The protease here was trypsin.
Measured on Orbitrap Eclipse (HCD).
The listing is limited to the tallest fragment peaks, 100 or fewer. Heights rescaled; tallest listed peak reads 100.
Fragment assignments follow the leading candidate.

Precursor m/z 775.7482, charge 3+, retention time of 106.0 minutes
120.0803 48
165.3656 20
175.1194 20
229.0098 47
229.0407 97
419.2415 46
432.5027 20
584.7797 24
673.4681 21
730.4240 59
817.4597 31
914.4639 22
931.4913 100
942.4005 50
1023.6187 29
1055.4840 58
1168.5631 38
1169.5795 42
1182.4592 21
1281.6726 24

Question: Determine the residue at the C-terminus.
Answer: Arginine (R)

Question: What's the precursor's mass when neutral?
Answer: 2324.223 Da. Working: subtract the proton mass 1.00728 from the m/z, then multiply by 3.

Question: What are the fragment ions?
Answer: 175.1194: y1, 419.2415: y3, 730.4240: y6, 817.4597: y7, 931.4913: y8, 942.4005: b7, 1055.4840: b8, 1168.5631: b9, 584.7797: b9++, 1281.6726: b10, 914.4639: y8-NH3, 120.0803: Imm-F

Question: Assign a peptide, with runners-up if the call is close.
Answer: KM[Oxidation]FENEFLLLLNSPTIPFR, 99%

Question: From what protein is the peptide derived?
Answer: Active breakpoint cluster region-related protein (ABR, Q12979), residues 410 to 428.

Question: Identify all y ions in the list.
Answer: y1, y3, y6, y7 and y8.

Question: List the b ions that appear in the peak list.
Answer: b7, b8, b9 and b10.

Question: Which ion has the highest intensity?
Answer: For m/z 931.4913, the assignment is y8: the last 8 residues (NSPTIPFR), charge 1+.